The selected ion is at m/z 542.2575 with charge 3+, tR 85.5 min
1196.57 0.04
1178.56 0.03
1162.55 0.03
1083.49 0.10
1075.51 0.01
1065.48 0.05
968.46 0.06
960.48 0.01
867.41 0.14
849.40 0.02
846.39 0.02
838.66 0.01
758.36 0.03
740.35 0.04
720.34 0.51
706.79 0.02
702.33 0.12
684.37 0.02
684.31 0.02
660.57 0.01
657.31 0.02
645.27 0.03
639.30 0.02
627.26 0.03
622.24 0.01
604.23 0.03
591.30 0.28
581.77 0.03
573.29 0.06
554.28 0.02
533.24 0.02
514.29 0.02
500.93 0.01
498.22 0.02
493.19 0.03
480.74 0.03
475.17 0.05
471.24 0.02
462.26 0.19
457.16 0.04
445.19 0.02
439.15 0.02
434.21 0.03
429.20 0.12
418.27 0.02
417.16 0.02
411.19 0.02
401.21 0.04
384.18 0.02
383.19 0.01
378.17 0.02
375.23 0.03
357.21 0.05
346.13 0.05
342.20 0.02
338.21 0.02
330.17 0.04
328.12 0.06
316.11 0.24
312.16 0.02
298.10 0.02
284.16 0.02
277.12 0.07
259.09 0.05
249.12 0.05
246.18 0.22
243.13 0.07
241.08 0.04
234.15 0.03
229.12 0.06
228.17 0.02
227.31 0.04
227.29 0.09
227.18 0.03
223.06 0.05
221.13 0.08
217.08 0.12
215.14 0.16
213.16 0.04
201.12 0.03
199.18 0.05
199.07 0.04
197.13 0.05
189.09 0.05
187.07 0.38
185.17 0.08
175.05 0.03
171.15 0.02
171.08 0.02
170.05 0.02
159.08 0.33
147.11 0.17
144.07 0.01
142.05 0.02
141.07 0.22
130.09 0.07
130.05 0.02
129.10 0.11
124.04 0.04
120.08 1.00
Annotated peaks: 147.11 is y1, 246.18 is y2, 375.23 is y3, 462.26 is y4, 591.30 is y5, 720.34 is y6, 867.41 is y7, 434.21 is y7++, 968.46 is y8, 1083.49 is y9, 1196.57 is y10, 187.07 is b2, 316.11 is b3, 429.20 is b4, 657.31 is b6, 758.36 is b7, 129.10 is y1-H2O, 130.09 is y1-NH3, 228.17 is y2-H2O, 357.21 is y3-H2O, 573.29 is y5-H2O, 702.33 is y6-H2O, 849.40 is y7-H2O, 1065.48 is y9-H2O, 533.24 is y9-H2O++, 1178.56 is y10-H2O, 298.10 is b3-H2O, 411.19 is b4-H2O, 639.30 is b6-H2O, 740.35 is b7-H2O, 159.08 is a2, 401.21 is a4, 189.09 is internal DT-CO, 199.07 is internal DT-H2O, 199.18 is internal IL-CO, 201.12 is internal LD-CO, 215.14 is internal EI-CO, 217.08 is internal DT, 221.13 is internal TF-CO, 227.18 is internal IL, 229.12 is internal LD, 241.08 is internal EE-H2O, 243.13 is internal EI, 249.12 is internal TF, 259.09 is internal EE, 277.12 is internal FE, 312.16 is internal LDT-H2O, 328.12 is internal EES-H2O, 330.17 is internal LDT, 342.20 is internal ILD, 346.13 is internal EES, 378.17 is internal TFE, 445.19 is internal ESEV, 471.24 is internal EILD, 475.17 is internal EESE, 493.19 is internal DTFE, 120.08 is Imm-F
Call: GEEILDTFEESEVK
Confidence: secure
Elemental formula: C70H109N15O29 | Calculated mass: 1623.7516 Da | Matched intensity: 81% | Bond coverage: 12 of 13 | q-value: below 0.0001

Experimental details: Organism: Arabidopsis thaliana. Conditions of this sample: strain: Col-0; material: seedlings, 7-day-old; extract: streptavidin pull-down of biotinylated proteins, on-bead trypsin digest. Peptides were produced with trypsin as the protease. Peptides were fragmented with HCD and the spectra were recorded on Orbitrap Exploris 480.